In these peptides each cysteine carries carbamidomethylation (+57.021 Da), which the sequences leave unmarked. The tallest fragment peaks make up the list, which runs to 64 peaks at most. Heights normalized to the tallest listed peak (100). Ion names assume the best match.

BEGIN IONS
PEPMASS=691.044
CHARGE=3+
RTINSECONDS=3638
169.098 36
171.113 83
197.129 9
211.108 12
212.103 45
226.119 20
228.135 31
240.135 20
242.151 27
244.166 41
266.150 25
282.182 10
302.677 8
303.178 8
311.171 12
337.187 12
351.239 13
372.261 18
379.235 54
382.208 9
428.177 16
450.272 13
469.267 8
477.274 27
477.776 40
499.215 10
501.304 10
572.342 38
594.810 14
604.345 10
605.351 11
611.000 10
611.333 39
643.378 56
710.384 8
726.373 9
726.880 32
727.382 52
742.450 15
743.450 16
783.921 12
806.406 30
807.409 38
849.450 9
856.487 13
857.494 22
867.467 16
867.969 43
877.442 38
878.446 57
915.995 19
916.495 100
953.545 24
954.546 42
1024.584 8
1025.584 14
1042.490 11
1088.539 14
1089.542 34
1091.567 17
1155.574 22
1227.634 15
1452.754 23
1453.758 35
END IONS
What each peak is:
y2: 244.166
y3: 372.261
y4: 501.304
y5: 572.342
y6: 643.378
y7: 742.450
y8: 856.487
y9: 953.545
y9^2+: 477.274
y10: 1024.584
y14^2+: 726.373
b2: 171.113
b3: 242.151
internal-APP: 266.150
internal-LAP: 282.182
internal-PNV: 311.171
internal-APPA: 337.187
internal-LAPP: 379.235
internal-APNV: 382.208
internal-PQSD: 428.177
internal-PQSDA: 499.215
internal-PPALPQ: 604.345
Best match: GLAPPALPQSDAPNVAAEKPK - confident, 99%
Modifications: none
Calculated monoisotopic mass: 2070.1110 Da
Matched intensity: 33%
Order taken from the database: G1-L2, P4-L7, P8-D11, P20-K21

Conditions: The biological material was derived from Chlamydomonas reinhardtii. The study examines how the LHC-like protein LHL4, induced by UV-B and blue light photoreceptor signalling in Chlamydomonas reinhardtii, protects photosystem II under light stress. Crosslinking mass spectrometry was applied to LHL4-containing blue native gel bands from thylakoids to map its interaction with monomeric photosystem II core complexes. Digestion enzyme: trypsin. Mass spectrometer used: Orbitrap Exploris 480.